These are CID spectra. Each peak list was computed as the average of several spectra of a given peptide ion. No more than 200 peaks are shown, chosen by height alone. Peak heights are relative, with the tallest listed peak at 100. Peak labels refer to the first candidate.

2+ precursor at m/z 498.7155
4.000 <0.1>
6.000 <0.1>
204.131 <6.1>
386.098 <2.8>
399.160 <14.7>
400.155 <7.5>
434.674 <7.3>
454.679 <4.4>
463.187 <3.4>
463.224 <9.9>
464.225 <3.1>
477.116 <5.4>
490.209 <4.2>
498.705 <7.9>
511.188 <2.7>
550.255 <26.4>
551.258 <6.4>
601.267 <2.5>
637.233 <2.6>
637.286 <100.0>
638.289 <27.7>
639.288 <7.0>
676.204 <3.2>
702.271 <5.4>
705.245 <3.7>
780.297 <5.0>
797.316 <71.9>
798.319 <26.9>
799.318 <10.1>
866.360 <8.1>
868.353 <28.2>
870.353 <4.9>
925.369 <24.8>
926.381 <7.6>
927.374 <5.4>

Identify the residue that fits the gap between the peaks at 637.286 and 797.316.
Spacing 160.030 -> cysteine (C) with carbamidomethylation, residue mass 160.031.

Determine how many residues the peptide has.
10 residues in total.

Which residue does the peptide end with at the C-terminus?
Lysine (K).

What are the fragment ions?
y2 = 204.131, y4 = 463.224, y5 = 550.255, y6 = 637.286, y7 = 797.316, y7²⁺ = 399.160, y8 = 868.353, y8²⁺ = 434.674, y9 = 925.369, y9²⁺ = 463.187, y7-NH3 = 780.297, y9-NH3²⁺ = 454.679, b7-H2O = 676.204, p²⁺ = 498.705, y4 isotope = 464.225, y5 isotope = 551.258, y6 isotope = 638.289, y6 2nd isotope = 639.288, y7 isotope = 798.319, y7 2nd isotope = 799.318, y9 isotope = 926.381, y9 2nd isotope = 927.374

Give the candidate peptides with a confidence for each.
{"AGAC(cam)SSC(cam)VGK": "99%"}

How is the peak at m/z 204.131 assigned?
Assignment for m/z 204.131: y2, i.e. the last 2 residues (GK), charge 1+.

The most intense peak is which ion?
The identity of the m/z 637.286 peak is y6: the last 6 residues (SSCVGK), charge 1+.

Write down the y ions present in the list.
y2, y4, y5, y6, y7, y8 and y9.